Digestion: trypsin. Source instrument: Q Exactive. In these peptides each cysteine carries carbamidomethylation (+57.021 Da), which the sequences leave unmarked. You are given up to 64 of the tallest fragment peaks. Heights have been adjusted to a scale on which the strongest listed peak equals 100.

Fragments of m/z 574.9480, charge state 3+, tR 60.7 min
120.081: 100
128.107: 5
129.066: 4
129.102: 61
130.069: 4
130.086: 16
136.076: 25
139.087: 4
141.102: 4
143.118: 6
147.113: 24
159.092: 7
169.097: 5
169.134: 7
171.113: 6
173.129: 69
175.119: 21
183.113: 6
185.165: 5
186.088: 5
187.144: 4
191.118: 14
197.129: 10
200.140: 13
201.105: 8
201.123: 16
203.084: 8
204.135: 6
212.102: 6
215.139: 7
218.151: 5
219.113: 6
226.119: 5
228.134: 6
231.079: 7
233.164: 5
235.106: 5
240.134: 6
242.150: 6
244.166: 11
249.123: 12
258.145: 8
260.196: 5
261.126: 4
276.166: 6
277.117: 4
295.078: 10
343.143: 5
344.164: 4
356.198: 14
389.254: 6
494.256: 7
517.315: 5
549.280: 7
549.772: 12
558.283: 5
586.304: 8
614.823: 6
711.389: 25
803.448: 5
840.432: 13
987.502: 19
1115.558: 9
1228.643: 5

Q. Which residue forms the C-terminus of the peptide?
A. R, that is, arginine.

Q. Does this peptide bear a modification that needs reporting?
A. Yes. Modification(s): oxidation on M3 and oxidation on M4.

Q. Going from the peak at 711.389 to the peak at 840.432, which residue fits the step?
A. Taking the difference yields 129.043, in agreement with glutamate (E), residue mass 129.043.

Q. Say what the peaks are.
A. 175.12 = y1 | 276.17 = y2 | 389.25 = y3 | 517.32 = y4 | 711.39 = y6 | 356.20 = y6^2+ | 840.43 = y7 | 987.50 = y8 | 494.26 = y8^2+ | 1115.56 = y9 | 558.28 = y9^2+ | 1228.64 = y10 | 614.82 = y10^2+ | 201.12 = b2 | 549.28 = y9-18^2+ | 549.77 = y9-17^2+ | 183.11 = b2-18 | 173.13 = a2 | 186.09 = internal GQ | 187.14 = internal IT-28 | 197.13 = internal IT-18 | 215.14 = internal IT | 242.15 = internal LQ | 249.12 = internal FE-28 | 261.13 = internal LM[Oxidation] | 277.12 = internal FE | 295.08 = internal M[Oxidation]M[Oxidation] | 120.08 = imm F

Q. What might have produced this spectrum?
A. SLM[Oxidation]M[Oxidation]LQFEHGQITR
How sure: confident
Close rivals: none

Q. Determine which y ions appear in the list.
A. y1, y2, y3, y4, y6, y7, y8, y9 and y10.

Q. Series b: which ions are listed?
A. b2.

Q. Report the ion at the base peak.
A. The peak at m/z 120.081 belongs to imm F, i.e. the immonium ion of phenylalanine.

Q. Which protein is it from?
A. Protease complex-associated polypeptide (prcA, F7ITJ4), residues 128 to 141.